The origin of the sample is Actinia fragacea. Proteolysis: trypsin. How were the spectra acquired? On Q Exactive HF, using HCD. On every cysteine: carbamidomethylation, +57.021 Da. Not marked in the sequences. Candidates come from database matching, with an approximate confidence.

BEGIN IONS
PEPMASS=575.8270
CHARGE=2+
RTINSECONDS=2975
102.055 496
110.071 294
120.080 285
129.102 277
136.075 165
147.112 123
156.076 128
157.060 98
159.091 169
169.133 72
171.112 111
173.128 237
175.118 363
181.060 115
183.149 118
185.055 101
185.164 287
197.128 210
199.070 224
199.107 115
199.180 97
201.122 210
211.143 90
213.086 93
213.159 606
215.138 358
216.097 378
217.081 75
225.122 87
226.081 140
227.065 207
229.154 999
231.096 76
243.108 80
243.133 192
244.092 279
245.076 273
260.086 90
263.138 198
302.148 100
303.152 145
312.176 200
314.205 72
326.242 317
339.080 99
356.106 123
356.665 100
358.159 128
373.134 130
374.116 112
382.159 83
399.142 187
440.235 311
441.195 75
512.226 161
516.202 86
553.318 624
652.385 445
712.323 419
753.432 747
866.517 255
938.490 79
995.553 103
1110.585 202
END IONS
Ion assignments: Imm-H 110.071, y1 156.076, a2 185.164, b2 213.159, y2 243.108, b3 326.242, y7++ 356.665, y5 516.202, y7 712.323, y9 938.490
Potential peptides:
  VILIPVDASSH (confidence 0.99)
Modified residues: none | Formula: C52H87N13O16 | Theoretical neutral mass: 1149.6394 Da | Mass error: +0.1 ppm | Matched intensity: 17% | Cleavage: one end was not made by the enzyme | Stretches of unproven order: V1-I2, P5-V6, D7-S9